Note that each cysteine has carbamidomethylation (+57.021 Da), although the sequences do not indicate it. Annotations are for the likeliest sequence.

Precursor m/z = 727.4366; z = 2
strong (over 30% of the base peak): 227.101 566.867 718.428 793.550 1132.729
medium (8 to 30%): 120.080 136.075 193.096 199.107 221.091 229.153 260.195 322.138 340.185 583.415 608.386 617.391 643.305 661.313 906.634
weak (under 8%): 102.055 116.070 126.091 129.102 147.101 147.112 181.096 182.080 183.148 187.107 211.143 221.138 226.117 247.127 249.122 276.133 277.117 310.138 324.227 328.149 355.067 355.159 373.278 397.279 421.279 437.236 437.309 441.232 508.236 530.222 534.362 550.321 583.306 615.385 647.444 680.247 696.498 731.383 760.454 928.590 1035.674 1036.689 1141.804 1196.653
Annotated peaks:
147.11: y1+
260.20: y2+
373.28: y3+
583.42: y5+
696.50: y6+
793.55: y7+
397.28: y7++
906.63: y8+
1035.67: y9+
1132.73: y10+
566.87: y10++
617.39: y11++
221.09: b2+
322.14: b3+
661.31: b6+
129.10: y1-H2O+
608.39: y11-H2O++
530.22: b5-H2O+
643.31: b6-H2O+
193.10: a2+
718.43: parent-H2O++
181.10: internal TP-H2O
183.15: internal LP-CO
199.11: internal TP
211.14: internal LP
227.10: internal PE
310.14: internal TPE-H2O
324.23: internal LPL
328.15: internal TPE
340.19: internal PEL
421.28: internal LPLP
437.24: internal PELP
437.31: internal LPLI
441.23: internal TPEL
534.36: internal PLPLI
550.32: internal PELPL
647.44: internal PLPLII
102.06: imm E
136.08: imm Y
Peptide matches:
#1 GYTPELPLPLIIK, 99%
Chemical formula: C71H116N14O18; Calculated monoisotopic mass: 1452.8592 Da; Precursor error: -0.4 ppm; Share of listed intensity explained: 89%; Backbone bonds with an ion: 10 of 12; From protein: Desmocollin-2 (DSC2, Q02487); Protein positions: 220-232; Species: Homo sapiens; Residues the ladder does not order: G1-Y2, P9-L10

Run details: Sample: Homo sapiens. The sample: material: urine. Fragmentation: HCD.